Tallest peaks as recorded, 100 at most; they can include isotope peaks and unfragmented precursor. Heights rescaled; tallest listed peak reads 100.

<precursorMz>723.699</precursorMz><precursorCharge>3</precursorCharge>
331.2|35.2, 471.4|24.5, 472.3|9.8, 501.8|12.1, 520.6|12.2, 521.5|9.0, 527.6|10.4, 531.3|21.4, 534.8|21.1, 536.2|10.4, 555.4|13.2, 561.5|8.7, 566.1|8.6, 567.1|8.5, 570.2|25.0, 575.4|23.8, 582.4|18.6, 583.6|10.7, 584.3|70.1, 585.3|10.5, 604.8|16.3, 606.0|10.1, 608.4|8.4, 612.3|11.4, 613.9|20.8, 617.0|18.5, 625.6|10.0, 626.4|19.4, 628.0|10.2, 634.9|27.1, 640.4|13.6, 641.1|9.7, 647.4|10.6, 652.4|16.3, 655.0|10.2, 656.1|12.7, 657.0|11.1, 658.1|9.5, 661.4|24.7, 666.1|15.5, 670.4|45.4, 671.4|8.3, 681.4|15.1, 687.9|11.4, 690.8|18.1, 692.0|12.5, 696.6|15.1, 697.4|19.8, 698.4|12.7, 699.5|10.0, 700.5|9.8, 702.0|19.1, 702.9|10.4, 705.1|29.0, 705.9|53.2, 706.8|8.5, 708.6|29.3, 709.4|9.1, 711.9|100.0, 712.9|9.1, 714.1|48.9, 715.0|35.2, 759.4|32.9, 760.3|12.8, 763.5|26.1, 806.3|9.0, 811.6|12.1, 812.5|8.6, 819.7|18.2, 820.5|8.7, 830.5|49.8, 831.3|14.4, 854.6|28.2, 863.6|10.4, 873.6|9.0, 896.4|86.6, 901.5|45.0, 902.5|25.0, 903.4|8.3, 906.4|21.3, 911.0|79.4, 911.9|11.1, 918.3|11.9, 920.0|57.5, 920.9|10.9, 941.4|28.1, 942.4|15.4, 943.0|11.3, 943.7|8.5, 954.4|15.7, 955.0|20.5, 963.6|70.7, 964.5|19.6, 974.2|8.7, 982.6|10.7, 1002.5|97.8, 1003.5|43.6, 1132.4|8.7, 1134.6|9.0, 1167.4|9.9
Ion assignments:
  331.2 y3
  531.3 y5
  759.4 y7
  830.5 y8
  901.5 y9
  1002.5 y10
  501.8 y10²⁺
  608.4 y12²⁺
  954.4 b9
  534.8 b10²⁺
  634.9 b12²⁺
  670.4 b13²⁺
  705.9 b14²⁺
  763.5 b15²⁺
  863.6 b17²⁺
  920.0 b18²⁺
  963.6 b19²⁺
  911.0 b18-H2O²⁺
  584.3 b11²⁺ or b5
  760.3 y7 iso1
  831.3 y8 iso1
  902.5 y9 iso1
  1003.5 y10 iso1
Potential peptides:
1. EHGPYIAGENVTAADLSLSPK, 0.99
Modifications: none
Elemental formula: C95H149N25O33
Matched intensity: 41%
Bonds covered: 11 of 20
Protein match: GST N-terminal domain-containing protein (KP509_22G075700, A0A8T2S6J9)
Precursor neutral mass: 2168.075 Da
Residues whose order the peaks leave open: E1-E9, P20-K21

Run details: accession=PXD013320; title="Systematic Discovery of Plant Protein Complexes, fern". Species of origin: Ceratopteris richardii. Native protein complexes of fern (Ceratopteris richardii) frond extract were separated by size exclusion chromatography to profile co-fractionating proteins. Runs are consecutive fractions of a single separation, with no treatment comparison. Sample conditions: run type: fraction series; material: frond extract; extract: native extract, size exclusion chromatography. The proteins had been digested by trypsin. The data come from Orbitrap Fusion. Low-resolution MS/MS; allow 0.5 m/z on fragment masses.